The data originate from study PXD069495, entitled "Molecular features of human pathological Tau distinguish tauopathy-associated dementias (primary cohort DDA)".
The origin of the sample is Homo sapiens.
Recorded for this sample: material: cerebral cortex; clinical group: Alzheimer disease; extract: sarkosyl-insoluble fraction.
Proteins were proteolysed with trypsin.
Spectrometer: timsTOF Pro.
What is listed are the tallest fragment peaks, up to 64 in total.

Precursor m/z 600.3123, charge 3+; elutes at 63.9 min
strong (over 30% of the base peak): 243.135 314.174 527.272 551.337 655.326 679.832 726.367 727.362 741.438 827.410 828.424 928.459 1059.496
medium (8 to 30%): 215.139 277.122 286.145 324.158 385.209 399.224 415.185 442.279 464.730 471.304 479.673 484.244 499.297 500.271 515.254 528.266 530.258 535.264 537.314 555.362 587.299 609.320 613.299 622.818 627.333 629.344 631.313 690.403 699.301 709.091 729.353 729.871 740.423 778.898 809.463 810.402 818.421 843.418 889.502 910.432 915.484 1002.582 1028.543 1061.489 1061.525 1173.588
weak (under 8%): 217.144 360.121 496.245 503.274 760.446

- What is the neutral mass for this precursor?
  The value is 1797.915 Da, the product of (m/z − 1.00728) and 3.

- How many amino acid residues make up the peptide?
  Peptide length = 16 residues.

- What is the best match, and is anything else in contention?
  IEVVDAIMTTAQSHQR, 99%

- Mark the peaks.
  527.272 -> y4, 655.326 -> y5, 726.367 -> y6, 827.410 -> y7, 928.459 -> y8, 464.730 -> y8^2, 1059.496 -> y9, 530.258 -> y9^2, 679.832 -> y12^2, 729.353 -> y13^2, 778.898 -> y14^2, 843.418 -> y15^2, 243.135 -> b2, 627.333 -> b6, 740.423 -> b7, 910.432 -> y8-18, 613.299 -> y11-18^2, 609.320 -> b6-18, 215.139 -> a2, 385.209 -> int(VVDA), 399.224 -> int(VDAI)

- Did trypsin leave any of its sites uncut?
  Missed cleavages: none.

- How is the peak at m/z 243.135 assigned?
  m/z 243.135 is identified as b2, representing the first 2 residues (IE), charge 1+.

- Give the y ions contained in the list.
  y4, y5, y6, y7, y8, y9, y12, y13, y14 and y15.